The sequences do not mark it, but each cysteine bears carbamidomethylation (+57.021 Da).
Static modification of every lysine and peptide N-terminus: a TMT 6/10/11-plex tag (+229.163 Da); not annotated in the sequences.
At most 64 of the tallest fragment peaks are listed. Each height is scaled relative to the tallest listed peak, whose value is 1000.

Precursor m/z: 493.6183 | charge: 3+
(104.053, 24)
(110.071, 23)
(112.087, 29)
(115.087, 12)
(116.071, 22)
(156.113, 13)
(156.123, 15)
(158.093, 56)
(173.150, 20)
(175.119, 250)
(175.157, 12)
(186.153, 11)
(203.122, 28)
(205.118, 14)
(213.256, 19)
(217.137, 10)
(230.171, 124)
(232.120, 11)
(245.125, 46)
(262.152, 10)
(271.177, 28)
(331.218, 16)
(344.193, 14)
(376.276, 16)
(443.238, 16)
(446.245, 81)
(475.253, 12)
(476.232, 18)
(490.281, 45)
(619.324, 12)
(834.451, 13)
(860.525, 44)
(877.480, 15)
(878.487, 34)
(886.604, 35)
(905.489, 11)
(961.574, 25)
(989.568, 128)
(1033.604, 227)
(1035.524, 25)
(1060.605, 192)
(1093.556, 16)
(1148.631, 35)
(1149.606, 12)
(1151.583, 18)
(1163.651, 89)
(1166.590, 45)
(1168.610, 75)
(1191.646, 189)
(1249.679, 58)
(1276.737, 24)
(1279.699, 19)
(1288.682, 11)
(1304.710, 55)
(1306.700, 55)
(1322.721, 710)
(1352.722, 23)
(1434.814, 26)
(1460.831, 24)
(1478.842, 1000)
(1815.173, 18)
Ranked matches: {"TDGKEAMLR": "99%"}
Modified residues: only the fixed ones
Chemical formula: C57[13C]8H113N15[15N]2O19S
Bond coverage: 7 of 8
Species: Homo sapiens
Neutral mass: 1477.833 Da
Order taken from the database: G3-K4
Marked peaks: 175.119 = y1, 490.281 = y4, 619.324 = y5, 1033.604 = y7, 1148.631 = y8, 331.218 = b1, 446.245 = b2, 860.525 = b4, 989.568 = b5, 1060.605 = b6, 1191.646 = b7, 158.093 = y1-NH3, 271.177 = y2-NH3, 961.574 = a5, 1163.651 = a7, 1478.842 = prec, 104.053 = immonium M, 112.087 = immonium R-NH3, 230.171 = cleaved tag

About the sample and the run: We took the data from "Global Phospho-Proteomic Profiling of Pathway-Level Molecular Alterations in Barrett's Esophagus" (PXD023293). The sample analysed here came from Homo sapiens. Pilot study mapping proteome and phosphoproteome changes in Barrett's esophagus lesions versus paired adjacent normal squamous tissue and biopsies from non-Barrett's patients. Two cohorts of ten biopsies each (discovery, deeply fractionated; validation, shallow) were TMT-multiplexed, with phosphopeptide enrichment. Recorded for this sample: material: esophageal biopsy; multiplexed: Barrett's esophagus, paired adjacent normal and non-Barrett's control biopsies. Enzymatic digestion was performed using trypsin. The peptides were measured on Q Exactive HF-X. Fragment m/z values are singly charged equivalents where a charge could be assigned, and as recorded otherwise.